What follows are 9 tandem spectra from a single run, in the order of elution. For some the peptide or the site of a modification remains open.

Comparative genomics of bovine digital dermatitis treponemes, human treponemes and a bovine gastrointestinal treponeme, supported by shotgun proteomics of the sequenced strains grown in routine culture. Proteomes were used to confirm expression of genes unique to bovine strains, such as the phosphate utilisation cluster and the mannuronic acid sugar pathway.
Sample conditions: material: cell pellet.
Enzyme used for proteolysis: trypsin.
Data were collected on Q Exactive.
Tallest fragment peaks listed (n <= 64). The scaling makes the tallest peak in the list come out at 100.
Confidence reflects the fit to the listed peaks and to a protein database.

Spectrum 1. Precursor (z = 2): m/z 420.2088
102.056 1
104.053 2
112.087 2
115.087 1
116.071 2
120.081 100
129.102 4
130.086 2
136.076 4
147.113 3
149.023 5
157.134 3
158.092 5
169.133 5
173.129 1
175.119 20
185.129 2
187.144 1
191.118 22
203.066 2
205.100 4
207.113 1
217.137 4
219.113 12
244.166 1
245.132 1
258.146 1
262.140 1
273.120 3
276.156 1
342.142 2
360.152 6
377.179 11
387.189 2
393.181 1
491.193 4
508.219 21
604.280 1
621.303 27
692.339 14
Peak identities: 175.119 = y1 +R; 377.179 = y3 +SD; 508.219 = y4 +M; 621.303 = y5 +L; 692.339 = y6 +A; 219.113 = b2 +FA; 158.092 = y1-NH3; 273.120 = y2-NH3; 360.152 = y3-NH3; 491.193 = y4-NH3; 604.280 = y5-NH3; 191.118 = a2; 157.134 = int AL-CO; 185.129 = int AL; 203.066 = int SD; 217.137 = int LM-CO; 245.132 = int LM; 104.053 = immonium M; 112.087 = immonium R-NH3; 120.081 = immonium F
Matches:
1. FALMSDR: 0.99

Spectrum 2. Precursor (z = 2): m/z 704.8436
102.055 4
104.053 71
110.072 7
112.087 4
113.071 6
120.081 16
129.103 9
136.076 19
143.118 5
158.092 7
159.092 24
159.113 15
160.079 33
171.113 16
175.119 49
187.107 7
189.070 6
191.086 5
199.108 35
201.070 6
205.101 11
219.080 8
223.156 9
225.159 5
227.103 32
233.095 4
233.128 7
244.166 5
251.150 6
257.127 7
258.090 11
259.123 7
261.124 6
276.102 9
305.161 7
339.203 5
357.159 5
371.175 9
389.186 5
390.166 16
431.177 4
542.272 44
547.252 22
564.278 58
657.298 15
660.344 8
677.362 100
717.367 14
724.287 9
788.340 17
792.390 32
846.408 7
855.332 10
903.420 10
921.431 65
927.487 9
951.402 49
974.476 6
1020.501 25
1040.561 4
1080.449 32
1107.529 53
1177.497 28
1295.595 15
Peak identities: 175.119 = y1 +R; 564.278 = y4 +PYE; 677.362 = y5 +L; 792.390 = y6 +D; 921.431 = y7 +E; 1020.501 = y8 +V; 1107.529 = y9 +S; 1295.595 = y11 +GM; 171.113 = b2 +LG; 389.186 = b4 +MS; 158.092 = y1-NH3; 547.252 = y4-NH3; 903.420 = y7-H2O; 371.175 = b4-H2O; 143.118 = a2; 159.113 = int SV-CO; 187.107 = int SV; 189.070 = int GM; 191.086 = int MS-CO; 201.070 = int MS-H2O; 219.080 = int MS; 233.128 = int PY-CO; 258.090 = int GMS-H2O; 261.124 = int PY; 276.102 = int GMS; 390.166 = int PYE; 431.177 = int SVED; 102.055 = immonium E; 104.053 = immonium M; 112.087 = immonium R-NH3; 136.076 = immonium Y
Matches:
1. LGMSVEDLPYER: 0.99
Another precursor seems to contribute: MTPEYMDGYFR [z=2] - 233.095 = b2; 542.272 = y4; 657.298 = y5; 788.340 = y6; 951.402 = y7; 1080.449 = y8; 1177.497 = y9

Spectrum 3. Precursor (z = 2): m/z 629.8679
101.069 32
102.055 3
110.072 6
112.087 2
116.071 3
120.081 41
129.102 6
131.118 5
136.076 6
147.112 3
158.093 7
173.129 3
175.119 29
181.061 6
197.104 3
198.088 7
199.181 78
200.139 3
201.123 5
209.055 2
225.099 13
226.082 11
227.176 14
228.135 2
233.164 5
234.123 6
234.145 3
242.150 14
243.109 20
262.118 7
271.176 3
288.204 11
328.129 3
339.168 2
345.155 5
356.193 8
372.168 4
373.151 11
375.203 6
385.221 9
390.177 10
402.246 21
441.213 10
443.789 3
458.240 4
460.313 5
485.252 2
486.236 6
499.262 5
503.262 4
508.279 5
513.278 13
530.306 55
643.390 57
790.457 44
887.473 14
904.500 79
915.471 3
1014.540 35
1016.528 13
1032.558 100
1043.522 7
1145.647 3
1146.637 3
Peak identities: 175.119 = y1 +R; 288.204 = y2 +L; 402.246 = y3 +N; 530.306 = y4 +Q; 643.390 = y5 +I; 790.457 = y6 +F; 904.500 = y7 +N; 1032.558 = y8 +Q; 1145.647 = y9 +I; 227.176 = b2 +II; 158.093 = y1-NH3; 271.176 = y2-NH3; 385.221 = y3-NH3; 513.278 = y4-NH3; 887.473 = y7-NH3; 199.181 = a2; 200.139 = int NL-CO; 228.135 = int NL; 234.123 = int NF-CO; 242.150 = int IQ; 243.109 = int QN; 262.118 = int NF; 356.193 = int IQN; 375.203 = int NFI; 390.177 = int QNF; 503.262 = int IQNF; 112.087 = immonium R-NH3; 120.081 = immonium F
Matches:
1. IIQNFIQNLR: 0.99

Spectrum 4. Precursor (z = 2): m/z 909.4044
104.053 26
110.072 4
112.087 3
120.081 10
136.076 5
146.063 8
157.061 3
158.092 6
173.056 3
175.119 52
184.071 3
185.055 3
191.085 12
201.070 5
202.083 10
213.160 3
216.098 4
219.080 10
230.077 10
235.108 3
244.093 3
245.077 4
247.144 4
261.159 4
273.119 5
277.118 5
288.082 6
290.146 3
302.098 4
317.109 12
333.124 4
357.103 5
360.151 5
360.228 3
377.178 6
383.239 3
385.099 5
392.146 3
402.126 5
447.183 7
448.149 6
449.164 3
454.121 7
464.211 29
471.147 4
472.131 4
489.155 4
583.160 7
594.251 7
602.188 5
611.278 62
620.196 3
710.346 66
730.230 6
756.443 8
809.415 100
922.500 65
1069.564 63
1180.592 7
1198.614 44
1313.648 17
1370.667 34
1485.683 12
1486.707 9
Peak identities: 175.119 = y1 +R; 290.146 = y2 +D; 377.178 = y3 +S; 464.211 = y4 +S; 611.278 = y5 +F; 710.346 = y6 +V; 809.415 = y7 +V; 922.500 = y8 +I; 1069.564 = y9 +F; 1198.614 = y10 +E; 1313.648 = y11 +D; 1370.667 = y12 +G; 1485.683 = y13 +D; 219.080 = b2 +MS; 333.124 = b3 +N; 448.149 = b4 +D; 620.196 = b6 +GD; 158.092 = y1-NH3; 273.119 = y2-NH3; 360.151 = y3-NH3; 447.183 = y4-NH3; 594.251 = y5-NH3; 1180.592 = y10-H2O; 201.070 = b2-H2O; 602.188 = b6-H2O; 191.085 = a2; 173.056 = int DG; 184.071 = int SN-H2O; 202.083 = int SN; 213.160 = int IV; 230.077 = int ND; 235.108 = int FS; 245.077 = int DE; 247.144 = int VF; 261.159 = int FI; 277.118 = int EF; 288.082 = int DGD; 302.098 = int GDE; 317.109 = int SND; 360.228 = int FIV; 392.146 = int DEF; 402.126 = int NDGD; 449.164 = int GDEF; 104.053 = immonium M; 112.087 = immonium R-NH3; 120.081 = immonium F
Matches:
1. MSNDGDEFIVVFSSDR: 0.99

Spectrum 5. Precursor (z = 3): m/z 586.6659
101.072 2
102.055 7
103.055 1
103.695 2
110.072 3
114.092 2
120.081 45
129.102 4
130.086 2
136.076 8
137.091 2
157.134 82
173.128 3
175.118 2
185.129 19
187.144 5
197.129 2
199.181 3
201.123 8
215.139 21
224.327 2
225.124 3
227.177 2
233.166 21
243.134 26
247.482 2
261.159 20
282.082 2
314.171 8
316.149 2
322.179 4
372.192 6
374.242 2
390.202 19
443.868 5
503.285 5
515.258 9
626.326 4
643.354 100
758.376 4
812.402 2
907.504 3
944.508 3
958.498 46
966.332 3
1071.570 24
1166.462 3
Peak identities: 643.354 = y5; 322.179 = y5++; 758.376 = y6 +D; 958.498 = y8 +SL; 1071.570 = y9 +I; 185.129 = b2 +AI; 314.171 = b3 +E; 129.102 = y1-H2O; 130.086 = y1-NH3; 626.326 = y5-NH3; 157.134 = a2; 173.128 = int IS-CO; 199.181 = int LI-CO; 201.123 = int IS; 215.139 = int IE-CO; 225.124 = int IE-H2O; 227.177 = int LI; 233.166 = int LF-CO; 243.134 = int IE; 261.159 = int LF; 316.149 = int SLD; 372.192 = int ELF-H2O; 374.242 = int LFL; 390.202 = int ELF; 503.285 = int IELF; 101.072 = immonium Q; 102.055 = immonium E; 120.081 = immonium F
Matches:
1. AIELFLISLDPQRDK: 0.90

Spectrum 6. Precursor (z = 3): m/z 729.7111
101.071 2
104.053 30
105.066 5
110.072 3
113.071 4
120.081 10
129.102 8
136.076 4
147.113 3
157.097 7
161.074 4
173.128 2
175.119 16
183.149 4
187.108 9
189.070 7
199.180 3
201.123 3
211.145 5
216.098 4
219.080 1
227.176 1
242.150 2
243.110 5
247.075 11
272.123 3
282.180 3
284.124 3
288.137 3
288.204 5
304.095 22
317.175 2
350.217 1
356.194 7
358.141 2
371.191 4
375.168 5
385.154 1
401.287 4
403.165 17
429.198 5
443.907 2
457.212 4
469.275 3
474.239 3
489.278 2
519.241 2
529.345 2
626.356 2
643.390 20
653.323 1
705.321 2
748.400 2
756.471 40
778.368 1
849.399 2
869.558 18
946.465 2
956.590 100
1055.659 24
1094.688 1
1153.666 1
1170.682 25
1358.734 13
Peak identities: 147.113 = y1 +K; 519.241 = y5; 705.321 = y6 +W; 946.465 = y8 +IQ; 350.217 = b3 +LVH; 653.323 = b6 +TDS; 129.102 = y1-H2O; 201.123 = y2-NH3; 748.400 = b7-H2O; 101.071 = immonium Q; 110.072 = immonium H; 120.081 = immonium F
Matches:
1. LVHTDSIFSQIIQWGDEAK: 0.90
Another precursor seems to contribute: VGMDVSIINQLIR [z=2] - 157.097 = b2; 175.119 = y1; 288.137 = b3; 288.204 = y2; 401.287 = y3; 403.165 = b4; 529.345 = y4; 643.390 = y5; 756.471 = y6; 869.558 = y7; 956.590 = y8; 1055.659 = y9; 1170.682 = y10

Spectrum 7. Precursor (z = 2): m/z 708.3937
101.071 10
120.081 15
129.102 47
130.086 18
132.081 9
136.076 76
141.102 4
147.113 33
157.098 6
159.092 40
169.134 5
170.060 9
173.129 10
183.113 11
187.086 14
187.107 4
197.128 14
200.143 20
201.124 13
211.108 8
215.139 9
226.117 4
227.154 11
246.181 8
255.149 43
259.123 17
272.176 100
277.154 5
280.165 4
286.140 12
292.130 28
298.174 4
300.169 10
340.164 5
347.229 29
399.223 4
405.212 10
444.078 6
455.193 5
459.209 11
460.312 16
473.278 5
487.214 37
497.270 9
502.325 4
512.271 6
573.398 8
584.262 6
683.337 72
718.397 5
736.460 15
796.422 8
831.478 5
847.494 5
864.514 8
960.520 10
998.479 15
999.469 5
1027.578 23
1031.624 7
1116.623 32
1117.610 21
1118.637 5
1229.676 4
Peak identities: 147.113 = y1 +K; 502.325 = y4 +ELL; 718.397 = y6 +TD; 831.478 = y7 +L; 960.520 = y8 +E; 1116.623 = y10 +GV; 300.169 = b2 +WI; 129.102 = y1-H2O; 130.086 = y1-NH3; 272.176 = a2; 286.140 = int GVE; 399.223 = int IGVE; 459.209 = int ELTD; 159.092 = immonium W
Matches:
1. WIGVELTDELLK: 0.99
Another precursor seems to contribute: ADKGDPVISDVYQYLITVK [z=3] - 246.181 = y2; 347.229 = y3; 460.312 = y4; 487.214 = b5; 573.398 = y5; 584.262 = b6; 683.337 = b7; 736.460 = y6; 796.422 = b8; 864.514 = y7; 998.479 = b10; 1027.578 = y8

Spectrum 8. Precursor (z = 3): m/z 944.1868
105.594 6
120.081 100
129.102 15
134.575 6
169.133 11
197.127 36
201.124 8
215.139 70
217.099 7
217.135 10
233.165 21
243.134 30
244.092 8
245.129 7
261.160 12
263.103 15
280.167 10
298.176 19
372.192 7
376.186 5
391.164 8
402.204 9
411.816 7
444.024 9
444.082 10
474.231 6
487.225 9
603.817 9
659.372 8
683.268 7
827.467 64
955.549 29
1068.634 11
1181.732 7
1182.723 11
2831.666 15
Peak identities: 659.372 = y6; 827.467 = y8 +PA; 955.549 = y9 +K; 1068.634 = y10 +L; 1181.732 = y11 +L; 243.134 = b2 +EL; 129.102 = y1-H2O; 372.192 = b3-H2O; 487.225 = b4-H2O; 215.139 = a2; 169.133 = int PV-CO; 197.127 = int PV; 201.124 = int VT; 217.135 = int FP-CO; 233.165 = int LF-CO; 244.092 = int DAG; 245.129 = int FP; 261.160 = int LF; 263.103 = int FD; 280.167 = int PVT-H2O; 298.176 = int PVT; 376.186 = int LFD; 391.164 = int FDAG; 120.081 = immonium F
Matches:
1. ELFDAGIFPVTVC[Carbamidomethyl]TVLLKPAGLDNLK: 0.60

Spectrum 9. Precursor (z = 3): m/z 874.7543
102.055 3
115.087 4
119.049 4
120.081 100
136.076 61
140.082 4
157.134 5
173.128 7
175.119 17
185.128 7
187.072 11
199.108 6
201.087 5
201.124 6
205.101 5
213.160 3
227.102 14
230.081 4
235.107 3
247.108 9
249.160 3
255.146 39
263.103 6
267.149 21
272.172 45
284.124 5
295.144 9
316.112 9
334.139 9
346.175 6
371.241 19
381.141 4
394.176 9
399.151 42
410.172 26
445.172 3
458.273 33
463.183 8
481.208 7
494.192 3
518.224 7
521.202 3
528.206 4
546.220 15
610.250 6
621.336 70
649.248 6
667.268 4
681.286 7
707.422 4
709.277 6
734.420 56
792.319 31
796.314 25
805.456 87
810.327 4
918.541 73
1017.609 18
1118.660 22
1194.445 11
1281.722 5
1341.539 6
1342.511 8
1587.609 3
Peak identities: 175.119 = y1 +R; 272.172 = y2 +P; 371.241 = y3 +V; 458.273 = y4 +S; 621.336 = y5 +Y; 734.420 = y6 +L; 805.456 = y7 +A; 918.541 = y8 +L; 1017.609 = y9 +V; 1118.660 = y10 +T; 1281.722 = y11 +Y; 295.144 = b2 +FF; 410.172 = b3 +D; 481.208 = b4 +A; 610.250 = b5 +E; 667.268 = b6 +G; 796.314 = b7 +E; 1341.539 = b12; 255.146 = y2-NH3; 267.149 = a2; 157.134 = int LA-CO; 173.128 = int TV-CO; 185.128 = int LA; 187.072 = int DA; 199.108 = int EP-CO; 201.087 = int AE; 201.124 = int TV; 213.160 = int VL; 227.102 = int EP; 235.107 = int FD-CO; 263.103 = int FD; 284.124 = int GEP; 316.112 = int DAE; 334.139 = int FDA; 399.151 = int PEGD; 463.183 = int FDAE; 546.220 = int PEGDF; 102.055 = immonium E; 120.081 = immonium F; 136.076 = immonium Y
Matches:
1. FFDAEGEPEGDFYTVLALYSVPR: 0.99